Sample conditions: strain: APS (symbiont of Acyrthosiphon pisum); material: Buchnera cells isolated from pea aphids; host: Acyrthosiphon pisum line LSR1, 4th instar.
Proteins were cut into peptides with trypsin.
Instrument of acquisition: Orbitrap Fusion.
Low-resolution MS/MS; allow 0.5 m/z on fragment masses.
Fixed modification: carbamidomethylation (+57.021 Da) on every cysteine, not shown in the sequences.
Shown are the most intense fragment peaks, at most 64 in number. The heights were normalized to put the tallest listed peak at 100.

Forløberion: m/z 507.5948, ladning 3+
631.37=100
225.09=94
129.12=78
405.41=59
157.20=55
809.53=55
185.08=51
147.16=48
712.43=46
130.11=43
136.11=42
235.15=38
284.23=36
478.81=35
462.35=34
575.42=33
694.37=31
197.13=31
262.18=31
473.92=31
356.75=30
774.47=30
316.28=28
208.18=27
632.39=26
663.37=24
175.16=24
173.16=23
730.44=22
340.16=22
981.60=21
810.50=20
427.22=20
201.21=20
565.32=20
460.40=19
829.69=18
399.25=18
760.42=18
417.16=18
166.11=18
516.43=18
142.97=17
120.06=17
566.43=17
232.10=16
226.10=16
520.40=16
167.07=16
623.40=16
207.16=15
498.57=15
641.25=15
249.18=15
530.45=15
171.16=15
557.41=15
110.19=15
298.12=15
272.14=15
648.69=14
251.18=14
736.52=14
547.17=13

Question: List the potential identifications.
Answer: SHDSLTAPHLSIDK
ID confidence: 99%

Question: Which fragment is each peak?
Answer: 225.09 -> b2 | 129.12 -> y1-H2O | 405.41 -> y7^2 or b8^2 | 809.53 -> y7 | 147.16 -> y1 | 712.43 -> y6 or b7 | 478.81 -> y13^3 | 462.35 -> y4 | 575.42 -> y5 | 197.13 -> a2 | 262.18 -> y2 | 473.92 -> b9^2 | 356.75 -> b7^2 or y6^2 | 340.16 -> b3 | 981.60 -> y9 | 810.50 -> y7 iso1 | 427.22 -> b4 | 399.25 -> a4 | 623.40 -> b6-H2O | 207.16 -> b2-H2O | 641.25 -> b6 | 530.45 -> b10^2 | 557.41 -> y5-H2O | 110.19 -> Imm-H

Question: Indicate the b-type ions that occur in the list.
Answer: b2, b3, b4, b6, b9 and b10.

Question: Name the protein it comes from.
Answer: Large ribosomal subunit protein bL32 (rpmF, P57431), residues 18 to 31.